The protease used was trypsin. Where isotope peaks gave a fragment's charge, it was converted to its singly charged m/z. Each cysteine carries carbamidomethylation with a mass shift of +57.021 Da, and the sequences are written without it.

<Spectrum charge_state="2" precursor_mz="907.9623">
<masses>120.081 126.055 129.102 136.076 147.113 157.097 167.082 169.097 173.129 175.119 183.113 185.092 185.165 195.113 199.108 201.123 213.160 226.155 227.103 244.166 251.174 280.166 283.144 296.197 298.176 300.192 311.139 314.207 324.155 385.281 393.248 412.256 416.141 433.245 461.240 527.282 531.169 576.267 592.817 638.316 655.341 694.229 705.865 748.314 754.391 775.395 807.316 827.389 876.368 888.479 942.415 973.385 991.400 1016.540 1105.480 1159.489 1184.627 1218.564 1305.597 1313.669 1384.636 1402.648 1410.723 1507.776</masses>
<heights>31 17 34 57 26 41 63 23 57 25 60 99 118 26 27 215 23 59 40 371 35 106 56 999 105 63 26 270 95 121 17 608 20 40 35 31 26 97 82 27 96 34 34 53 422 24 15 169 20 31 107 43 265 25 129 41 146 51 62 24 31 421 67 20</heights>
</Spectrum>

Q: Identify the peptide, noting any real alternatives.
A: LSLVPSLYDGDQDPAPK (prob. 0.99)

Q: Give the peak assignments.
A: y1+ (147.113), y2+ (244.166), y4+ (412.256), y5+ (527.282), y6+ (655.341), y8+ (827.389), y9+ (942.415), y10+ (1105.480), y11+ (1218.564), y12+ (1305.597), y13+ (1402.648), b2+ (201.123), b3+ (314.207), y1-H2O+ (129.102), y2-H2O+ (226.155), y3-NH3+ (298.176), y6-NH3+ (638.316), y13-H2O+ (1384.636), b2-H2O+ (183.113), b3-H2O+ (296.197), a2+ (173.129), int PS-CO (157.097), int PS-H2O (167.082), int PA (169.097), int PS (185.092), int LV-CO (185.165), int LV (213.160), int SLV (300.192), int DGDQ (416.141), int PSLY (461.240), int PSLYD (576.267), Y immonium (136.076)